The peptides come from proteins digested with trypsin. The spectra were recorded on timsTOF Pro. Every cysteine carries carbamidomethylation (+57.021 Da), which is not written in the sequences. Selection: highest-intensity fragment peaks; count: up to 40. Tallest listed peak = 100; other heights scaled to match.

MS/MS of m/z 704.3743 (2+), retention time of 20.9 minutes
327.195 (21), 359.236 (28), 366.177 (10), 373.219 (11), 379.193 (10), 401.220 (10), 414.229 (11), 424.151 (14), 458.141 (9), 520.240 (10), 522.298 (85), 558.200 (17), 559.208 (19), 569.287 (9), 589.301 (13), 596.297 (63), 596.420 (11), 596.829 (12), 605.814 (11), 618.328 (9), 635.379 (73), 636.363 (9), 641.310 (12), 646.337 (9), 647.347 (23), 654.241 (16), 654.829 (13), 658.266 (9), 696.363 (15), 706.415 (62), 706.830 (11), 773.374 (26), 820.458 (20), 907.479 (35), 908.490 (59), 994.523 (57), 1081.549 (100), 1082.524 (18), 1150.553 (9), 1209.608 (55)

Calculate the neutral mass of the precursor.
Result 1406.734 Da; calc: (m/z − 1.00728) × 2.

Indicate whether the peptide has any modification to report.
Nope.

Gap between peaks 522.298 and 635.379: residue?
Peak-to-peak difference 113.081; matches leucine or isoleucine (L/I), residue mass 113.084.

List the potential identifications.
VVQSSSNAIYLAR - 0.99

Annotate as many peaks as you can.
359.24  y3
522.30  y4
635.38  y5
706.42  y6
820.46  y7
994.52  y9
1081.55  y10
1209.61  y11
414.23  b4
773.37  b8
596.30  y11-H2O++